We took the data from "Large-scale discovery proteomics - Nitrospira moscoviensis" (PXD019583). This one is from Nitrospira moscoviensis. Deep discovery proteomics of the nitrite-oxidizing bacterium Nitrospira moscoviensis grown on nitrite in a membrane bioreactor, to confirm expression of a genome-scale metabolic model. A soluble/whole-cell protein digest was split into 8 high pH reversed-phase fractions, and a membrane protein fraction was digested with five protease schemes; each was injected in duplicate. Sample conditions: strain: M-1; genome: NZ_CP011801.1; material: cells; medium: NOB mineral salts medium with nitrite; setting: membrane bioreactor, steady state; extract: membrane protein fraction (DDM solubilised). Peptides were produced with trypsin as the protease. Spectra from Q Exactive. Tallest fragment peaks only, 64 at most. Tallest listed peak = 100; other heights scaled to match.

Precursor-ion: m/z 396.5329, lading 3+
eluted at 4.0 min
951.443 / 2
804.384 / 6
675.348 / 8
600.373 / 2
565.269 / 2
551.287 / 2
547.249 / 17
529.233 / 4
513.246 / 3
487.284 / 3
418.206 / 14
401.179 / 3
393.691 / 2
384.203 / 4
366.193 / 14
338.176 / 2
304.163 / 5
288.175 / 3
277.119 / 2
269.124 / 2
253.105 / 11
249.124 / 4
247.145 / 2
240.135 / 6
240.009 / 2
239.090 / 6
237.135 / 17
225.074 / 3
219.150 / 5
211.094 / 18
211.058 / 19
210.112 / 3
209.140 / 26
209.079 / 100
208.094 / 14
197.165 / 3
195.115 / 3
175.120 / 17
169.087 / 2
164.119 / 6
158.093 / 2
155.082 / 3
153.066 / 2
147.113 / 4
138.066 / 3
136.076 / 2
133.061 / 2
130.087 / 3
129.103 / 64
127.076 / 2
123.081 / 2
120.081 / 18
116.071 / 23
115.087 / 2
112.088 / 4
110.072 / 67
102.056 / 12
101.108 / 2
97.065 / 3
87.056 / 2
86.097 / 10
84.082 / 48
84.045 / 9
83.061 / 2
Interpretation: HVFEKENER 0.99
Chemical formula: C51H78N16O17; Theoretical neutral mass: 1186.5731 Da; Matched intensity: 47%; Cleavages seen: 7 of 8; From protein: DNA-directed RNA polymerase subunit beta' (rpoC, A0A0K2G9J9); Residues: 1272-1280; Organism: Nitrospira moscoviensis
Fragment annotation:
  84.05 imm(E-H2O)
  84.08 imm(K-NH3)
  87.06 imm(N)
  101.11 imm(K)
  102.06 imm(E)
  110.07 imm(H)
  112.09 imm(R-NH3)
  120.08 imm(F)
  158.09 y1-NH3
  175.12 y1
  209.14 a2
  237.14 b2
  304.16 y2
  338.18 y5++
  366.19 b3-H2O
  384.20 b3
  393.69 y6-H2O++
  401.18 y3-NH3
  418.21 y3
  513.25 b4
  529.23 y4-H2O
  547.25 y4
  675.35 y5
  804.38 y6
  951.44 y7